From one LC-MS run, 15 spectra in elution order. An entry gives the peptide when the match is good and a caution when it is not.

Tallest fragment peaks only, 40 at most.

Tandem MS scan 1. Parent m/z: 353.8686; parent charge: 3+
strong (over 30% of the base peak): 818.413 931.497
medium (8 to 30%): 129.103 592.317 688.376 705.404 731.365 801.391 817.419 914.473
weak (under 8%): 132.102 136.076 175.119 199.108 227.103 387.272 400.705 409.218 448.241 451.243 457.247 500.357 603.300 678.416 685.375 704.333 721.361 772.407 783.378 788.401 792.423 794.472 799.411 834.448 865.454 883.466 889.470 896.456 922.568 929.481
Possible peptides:
  KPESRRSSL: 98%
Bonds covered: 4 of 8
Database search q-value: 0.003
Neutral mass: 1058.584 Da
Fragment matches: 132.102 -> y1; 199.108 -> PE-CO internal; 227.103 -> PE internal; 409.218 -> y7-NH3++; 457.247 -> y8-H2O++; 688.376 -> y6-NH3; 705.404 -> y6; 817.419 -> y7-NH3; 834.448 -> y7; 914.473 -> y8-NH3; 931.497 -> y8

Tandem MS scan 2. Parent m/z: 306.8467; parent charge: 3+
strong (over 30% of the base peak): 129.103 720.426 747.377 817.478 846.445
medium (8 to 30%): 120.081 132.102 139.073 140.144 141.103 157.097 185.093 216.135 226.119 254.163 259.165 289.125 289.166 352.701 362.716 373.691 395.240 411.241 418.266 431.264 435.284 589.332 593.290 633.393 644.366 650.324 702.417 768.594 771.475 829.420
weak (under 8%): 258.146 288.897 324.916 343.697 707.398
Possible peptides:
  TPSSKKSAL: 98%
Bonds covered: 5 of 8
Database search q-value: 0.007
Neutral mass: 917.518 Da
Fragment matches: 132.102 -> y1; 258.146 -> a3; 418.266 -> y4; 431.264 -> SSKK internal; 633.393 -> y6; 702.417 -> y7-H2O; 720.426 -> y7; 817.478 -> y8

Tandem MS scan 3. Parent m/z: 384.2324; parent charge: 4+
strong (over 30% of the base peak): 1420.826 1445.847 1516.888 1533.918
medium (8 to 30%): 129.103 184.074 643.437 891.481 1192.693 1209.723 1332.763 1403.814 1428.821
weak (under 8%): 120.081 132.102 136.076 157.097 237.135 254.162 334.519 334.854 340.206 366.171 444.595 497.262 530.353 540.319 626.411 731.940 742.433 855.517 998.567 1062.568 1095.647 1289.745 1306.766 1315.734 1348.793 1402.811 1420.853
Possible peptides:
  APRPTRPDKARRL: 90%
Bonds covered: 5 of 12
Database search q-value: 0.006
Neutral mass: 1532.900 Da
Fragment matches: 132.102 -> y1; 340.206 -> b6++; 626.411 -> y5-NH3; 643.437 -> y5; 731.940 -> y12++; 855.517 -> y7; 891.481 -> b8; 1095.647 -> y9-NH3; 1192.693 -> y10-NH3; 1209.723 -> y10; 1348.793 -> y11-NH3; 1402.811 -> b12; 1445.847 -> y12-NH3; 1533.918 -> precursor

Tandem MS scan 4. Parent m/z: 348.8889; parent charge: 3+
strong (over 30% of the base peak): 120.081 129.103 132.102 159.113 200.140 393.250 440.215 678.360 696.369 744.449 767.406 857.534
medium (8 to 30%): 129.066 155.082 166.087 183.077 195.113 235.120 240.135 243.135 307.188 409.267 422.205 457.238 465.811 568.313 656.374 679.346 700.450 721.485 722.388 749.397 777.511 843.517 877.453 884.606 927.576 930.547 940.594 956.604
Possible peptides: none found
Neutral mass: 1043.645 Da

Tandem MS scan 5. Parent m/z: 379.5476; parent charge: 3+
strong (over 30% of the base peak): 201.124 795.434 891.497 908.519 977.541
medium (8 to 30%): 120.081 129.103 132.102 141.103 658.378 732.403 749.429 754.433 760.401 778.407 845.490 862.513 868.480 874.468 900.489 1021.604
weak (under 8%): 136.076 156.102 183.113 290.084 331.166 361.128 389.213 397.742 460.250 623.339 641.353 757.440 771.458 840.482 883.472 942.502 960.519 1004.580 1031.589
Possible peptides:
  DLNVRRNHL: 98%
Bonds covered: 6 of 8
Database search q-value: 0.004
Neutral mass: 1135.621 Da
Fragment matches: 132.102 -> y1; 201.124 -> a2; 397.742 -> y6++; 754.433 -> b6; 840.482 -> a7; 868.480 -> b7; 891.497 -> y7-NH3; 908.519 -> y7; 1004.580 -> y8-NH3; 1021.604 -> y8

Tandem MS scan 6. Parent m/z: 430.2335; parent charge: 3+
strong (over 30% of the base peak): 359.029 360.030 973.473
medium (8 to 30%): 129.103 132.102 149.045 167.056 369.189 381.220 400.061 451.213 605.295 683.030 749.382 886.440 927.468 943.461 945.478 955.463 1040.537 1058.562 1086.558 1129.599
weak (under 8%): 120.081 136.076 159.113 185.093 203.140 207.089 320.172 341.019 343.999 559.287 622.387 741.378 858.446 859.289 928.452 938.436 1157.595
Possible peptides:
  RPDSRHHSLAL: 95%
Bonds covered: 6 of 10
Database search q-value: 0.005
Neutral mass: 1287.679 Da
Fragment matches: 132.102 -> y1; 203.140 -> y2; 369.189 -> b3; 749.382 -> b6; 858.446 -> a7; 886.440 -> b7; 945.478 -> a8; 955.463 -> b8-H2O; 973.473 -> b8; 1058.562 -> a9; 1086.558 -> b9; 1129.599 -> a10; 1157.595 -> b10

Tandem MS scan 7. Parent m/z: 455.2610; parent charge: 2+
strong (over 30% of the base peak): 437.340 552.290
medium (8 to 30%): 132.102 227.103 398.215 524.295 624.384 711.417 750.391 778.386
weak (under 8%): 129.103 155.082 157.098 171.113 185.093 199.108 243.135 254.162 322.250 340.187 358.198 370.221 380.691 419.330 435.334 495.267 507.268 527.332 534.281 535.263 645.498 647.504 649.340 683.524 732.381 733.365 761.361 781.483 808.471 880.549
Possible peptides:
  TPSPARPAL: 90%
Bonds covered: 5 of 8
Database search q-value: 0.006
Neutral mass: 908.507 Da
Fragment matches: 132.102 -> y1; 171.113 -> a2; 199.108 -> b2; 527.332 -> y5; 624.384 -> y6; 711.417 -> y7; 808.471 -> y8
Likely interfering peptide: RPSGPGPEL (2+, m/z 455.24): 254.162 -> b2; 358.198 -> y3; 398.215 -> b4; 495.267 -> b5; 552.290 -> b6; 649.340 -> b7; 778.386 -> b8

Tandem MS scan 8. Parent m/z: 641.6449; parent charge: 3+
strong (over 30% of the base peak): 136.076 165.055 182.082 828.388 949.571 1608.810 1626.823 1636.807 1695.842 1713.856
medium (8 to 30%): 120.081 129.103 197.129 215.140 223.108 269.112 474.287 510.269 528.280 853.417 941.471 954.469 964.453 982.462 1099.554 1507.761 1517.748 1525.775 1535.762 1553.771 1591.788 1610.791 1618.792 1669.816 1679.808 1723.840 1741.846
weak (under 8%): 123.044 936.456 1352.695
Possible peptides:
  ELERPGGNEITRGGSTSY: 90%
Bonds covered: 8 of 17
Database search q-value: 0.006
Neutral mass: 1921.913 Da
Fragment matches: 136.076 -> immonium Y; 182.082 -> y1; 215.140 -> a2; 269.112 -> y2; 510.269 -> b4-H2O; 528.280 -> b4; 828.388 -> y8; 853.417 -> b8; 941.471 -> y9; 954.469 -> a9; 964.453 -> b9-H2O; 982.462 -> b9; 1352.695 -> b12; 1525.775 -> a15; 1535.762 -> b15-H2O; 1553.771 -> b15; 1636.807 -> b16-H2O; 1713.856 -> a17; 1723.840 -> b17-H2O; 1741.846 -> b17

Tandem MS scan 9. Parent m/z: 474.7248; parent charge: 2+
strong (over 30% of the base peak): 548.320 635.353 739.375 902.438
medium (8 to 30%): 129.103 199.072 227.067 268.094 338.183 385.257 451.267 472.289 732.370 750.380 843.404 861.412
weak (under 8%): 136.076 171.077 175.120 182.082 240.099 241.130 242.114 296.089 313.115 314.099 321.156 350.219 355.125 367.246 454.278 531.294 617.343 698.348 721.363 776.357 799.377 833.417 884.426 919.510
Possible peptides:
  (pyro)-QSDSLPRY: 35%
  (pyro)-QSSDLPRY: 30%
  other: 35%
The order of two neighbouring residues is in doubt.
Neutral mass: 947.435 Da
Fragment matches for the leading candidate: 136.076 -> immonium Y; 171.077 -> a2; 182.082 -> y1; 199.072 -> b2; 296.089 -> b3-H2O; 314.099 -> b3; 321.156 -> y2-NH3; 338.183 -> y2; 367.246 -> LPR internal; 454.278 -> SLPR internal; 531.294 -> y4-NH3; 548.320 -> y4; 617.343 -> y5-H2O; 635.353 -> y5; 732.370 -> y6-H2O; 750.380 -> y6

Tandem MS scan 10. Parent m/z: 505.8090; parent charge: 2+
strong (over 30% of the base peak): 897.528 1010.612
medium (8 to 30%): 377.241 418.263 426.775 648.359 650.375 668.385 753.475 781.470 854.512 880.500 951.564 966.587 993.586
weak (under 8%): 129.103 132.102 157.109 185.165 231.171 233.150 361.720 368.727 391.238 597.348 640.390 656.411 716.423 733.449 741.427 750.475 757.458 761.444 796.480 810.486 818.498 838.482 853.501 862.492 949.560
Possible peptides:
  RPTPRGITL: 90%
Bonds covered: 5 of 8
Neutral mass: 1009.603 Da
Fragment matches: 132.102 -> y1; 233.150 -> y2; 648.359 -> b6-NH3; 656.411 -> y6; 757.458 -> y7; 761.444 -> b7-NH3; 854.512 -> y8; 862.492 -> b8-NH3; 1010.612 -> precursor

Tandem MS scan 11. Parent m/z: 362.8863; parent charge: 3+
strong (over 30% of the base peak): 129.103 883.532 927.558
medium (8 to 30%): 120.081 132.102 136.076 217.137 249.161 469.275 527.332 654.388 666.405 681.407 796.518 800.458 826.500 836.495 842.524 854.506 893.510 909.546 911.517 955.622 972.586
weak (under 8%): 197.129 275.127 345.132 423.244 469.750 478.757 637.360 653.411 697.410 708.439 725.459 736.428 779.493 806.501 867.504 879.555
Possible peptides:
  MLRPRVTTL: 95%
Bonds covered: 4 of 8
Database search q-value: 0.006
Neutral mass: 1085.637 Da
Fragment matches: 132.102 -> y1; 217.137 -> a2; 469.275 -> b8-H2O++; 637.360 -> b5-NH3; 654.388 -> b5; 736.428 -> b6-NH3; 836.495 -> b7-H2O; 842.524 -> y7; 854.506 -> b7

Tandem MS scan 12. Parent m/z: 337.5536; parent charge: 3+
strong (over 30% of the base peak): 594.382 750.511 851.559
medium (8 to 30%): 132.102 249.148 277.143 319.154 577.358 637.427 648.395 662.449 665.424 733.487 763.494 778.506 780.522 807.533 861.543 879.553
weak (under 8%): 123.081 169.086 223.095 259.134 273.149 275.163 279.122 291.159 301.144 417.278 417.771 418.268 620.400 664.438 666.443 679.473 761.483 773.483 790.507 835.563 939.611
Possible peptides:
  APRLRALTL: 99%
Bonds covered: 5 of 8
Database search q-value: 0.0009
Neutral mass: 1009.639 Da
Fragment matches: 132.102 -> y1; 577.358 -> b5-NH3; 594.382 -> b5; 637.427 -> a6; 648.395 -> b6-NH3; 665.424 -> b6; 750.511 -> a7; 761.483 -> b7-NH3; 778.506 -> b7; 851.559 -> a8; 861.543 -> b8-H2O; 879.553 -> b8; 939.611 -> y8

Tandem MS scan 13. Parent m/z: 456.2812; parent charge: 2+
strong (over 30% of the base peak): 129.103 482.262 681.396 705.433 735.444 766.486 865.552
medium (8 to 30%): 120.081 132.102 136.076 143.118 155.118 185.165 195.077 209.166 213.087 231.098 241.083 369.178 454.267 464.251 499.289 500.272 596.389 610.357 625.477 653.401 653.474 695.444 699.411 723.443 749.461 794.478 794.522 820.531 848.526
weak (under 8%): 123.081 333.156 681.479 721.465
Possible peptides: no peptide assigned
Neutral mass: 910.548 Da

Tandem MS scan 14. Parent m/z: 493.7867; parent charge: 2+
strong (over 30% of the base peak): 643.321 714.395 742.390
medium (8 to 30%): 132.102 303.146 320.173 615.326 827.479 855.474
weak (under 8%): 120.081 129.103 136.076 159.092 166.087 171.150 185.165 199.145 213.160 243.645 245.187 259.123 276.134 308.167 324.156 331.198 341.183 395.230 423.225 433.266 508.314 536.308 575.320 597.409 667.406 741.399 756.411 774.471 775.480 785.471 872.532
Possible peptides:
  YRPPEVIL: 80%
  other: 20%
Neutral mass: 985.559 Da
Fragment matches: 132.102 -> y1; 136.076 -> immonium Y; 185.165 -> VI-CO internal; 213.160 -> VI internal; 245.187 -> y2; 303.146 -> b2-NH3; 320.173 -> b2; 324.156 -> PPE internal; 423.225 -> PPEV internal; 536.308 -> PPEVI internal; 615.326 -> a5; 643.321 -> b5; 667.406 -> y6; 714.395 -> a6; 742.390 -> b6; 827.479 -> a7; 855.474 -> b7

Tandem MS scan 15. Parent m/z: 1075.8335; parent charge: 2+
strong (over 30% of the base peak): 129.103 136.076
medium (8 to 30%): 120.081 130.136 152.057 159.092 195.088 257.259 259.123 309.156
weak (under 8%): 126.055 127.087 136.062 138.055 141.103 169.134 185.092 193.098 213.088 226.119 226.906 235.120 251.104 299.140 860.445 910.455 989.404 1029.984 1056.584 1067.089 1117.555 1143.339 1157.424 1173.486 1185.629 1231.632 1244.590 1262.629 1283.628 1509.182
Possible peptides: unassigned
Neutral mass: 2149.652 Da

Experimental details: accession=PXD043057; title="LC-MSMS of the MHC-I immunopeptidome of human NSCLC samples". Biological source: Homo sapiens. Frozen tumor tissue homogenized in CHAPS lysis buffer; MHC I complexes immunoprecipitated with W6/32 antibody beads, acid-eluted, peptides desalted on C18 stage tips; label-free nanoLC-MS/MS (C18, positive mode) on Q Exactive HF or Orbitrap Exploris 480. Recorded for this sample: material: lung tumor tissue; clinical group: non-small cell lung carcinoma; extract: MHC class I immunoprecipitation (W6/32), eluted peptides. These peptides were analyzed without prior protease digestion.